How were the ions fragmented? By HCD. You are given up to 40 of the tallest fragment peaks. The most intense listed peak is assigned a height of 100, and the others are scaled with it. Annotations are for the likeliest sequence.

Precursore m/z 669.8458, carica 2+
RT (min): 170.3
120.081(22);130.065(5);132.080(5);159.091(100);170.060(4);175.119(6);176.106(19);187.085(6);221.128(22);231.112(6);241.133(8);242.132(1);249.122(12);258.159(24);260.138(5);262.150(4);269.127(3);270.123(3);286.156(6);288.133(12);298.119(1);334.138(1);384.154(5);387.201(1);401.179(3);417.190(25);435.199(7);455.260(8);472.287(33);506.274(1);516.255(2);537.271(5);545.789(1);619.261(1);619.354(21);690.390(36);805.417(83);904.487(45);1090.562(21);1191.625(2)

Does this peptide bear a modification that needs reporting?
The answer is no.

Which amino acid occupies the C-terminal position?
Arginine, i.e. R.

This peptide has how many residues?
The peptide is 11 residues long.

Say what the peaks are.
120.081 -> imm. F; 159.091 -> imm. W; 175.119 -> y1; 221.128 -> a2; 231.112 -> b2-H2O; 249.122 -> b2; 258.159 -> internal-WV-CO; 260.138 -> internal-TW-CO; 262.150 -> y2; 270.123 -> internal-TW-H2O; 286.156 -> internal-WV; 288.133 -> internal-TW; 334.138 -> internal-DAF; 387.201 -> internal-TWV; 401.179 -> internal-WVD; 417.190 -> b3-H2O; 435.199 -> b3; 455.260 -> y4-NH3; 472.287 -> y4; 516.255 -> b4-H2O; 537.271 -> y9-NH3 2+; 545.789 -> y9 2+; 619.354 -> y5; 690.390 -> y6; 805.417 -> y7; 904.487 -> y8; 1090.562 -> y9

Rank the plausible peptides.
FTWVDAFPLSR
Est. probability: 0.99

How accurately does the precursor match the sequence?
The m/z calculates to 669.8457, so the error is +0.2 ppm.

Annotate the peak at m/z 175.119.
Ion: y1. m/z: 175.119. Corresponds to the last residue (R), charge 1+.

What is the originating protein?
Cell division cycle and apoptosis regulator protein 1 (CCAR1, Q8IX12), residues 399 to 409.